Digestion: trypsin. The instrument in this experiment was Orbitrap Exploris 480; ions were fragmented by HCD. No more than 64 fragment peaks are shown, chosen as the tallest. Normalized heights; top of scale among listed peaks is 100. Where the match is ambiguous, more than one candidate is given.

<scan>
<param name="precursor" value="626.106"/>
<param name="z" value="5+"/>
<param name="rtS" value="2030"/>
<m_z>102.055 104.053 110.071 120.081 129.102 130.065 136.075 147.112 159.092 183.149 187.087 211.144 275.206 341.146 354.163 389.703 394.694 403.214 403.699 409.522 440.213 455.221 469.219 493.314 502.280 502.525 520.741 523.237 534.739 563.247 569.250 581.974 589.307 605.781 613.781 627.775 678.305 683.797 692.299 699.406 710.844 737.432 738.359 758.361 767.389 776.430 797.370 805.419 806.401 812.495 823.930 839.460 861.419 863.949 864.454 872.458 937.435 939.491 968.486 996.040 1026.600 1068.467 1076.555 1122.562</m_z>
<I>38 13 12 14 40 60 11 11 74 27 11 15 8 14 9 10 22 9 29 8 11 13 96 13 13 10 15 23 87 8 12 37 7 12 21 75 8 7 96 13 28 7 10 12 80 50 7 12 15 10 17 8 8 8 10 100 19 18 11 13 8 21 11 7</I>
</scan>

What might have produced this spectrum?
DRNHPSVMMWEPILNETHYPADFAKK
Estimated probability: 99%

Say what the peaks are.
imm. E	102.055
imm. M	104.053
imm. H	110.071
imm. F	120.081
y1-H2O	129.102
imm. Y	136.075
y1	147.112
imm. W	159.092
internal PI-CO	183.149
internal PI	211.144
y2	275.206
b6²⁺	354.163
b7-H2O²⁺	394.694
b7²⁺	403.699
b8²⁺	469.219
y4	493.314
b4	523.237
b9²⁺	534.739
y15³⁺	581.974
y10²⁺	589.307
b10²⁺	627.775
b11²⁺	692.299
y12²⁺	710.844
y13²⁺	767.389
y7	776.430
b13²⁺	797.370
y14²⁺	823.930
y15-NH3²⁺	863.949
y15-NH3²⁺+i	864.454
y15²⁺	872.458
b8	937.435
y8	939.491
b9	1068.467
y9	1076.555

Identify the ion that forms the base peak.
m/z 872.458, ion y15²⁺, the last 15 residues (PILNETHYPADFAKK), charge 2+.

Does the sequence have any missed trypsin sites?
The chain stayed uncut after R2 and K25, which makes 2.

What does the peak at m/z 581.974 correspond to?
m/z 581.974, ion y15³⁺, the last 15 residues (PILNETHYPADFAKK), charge 3+.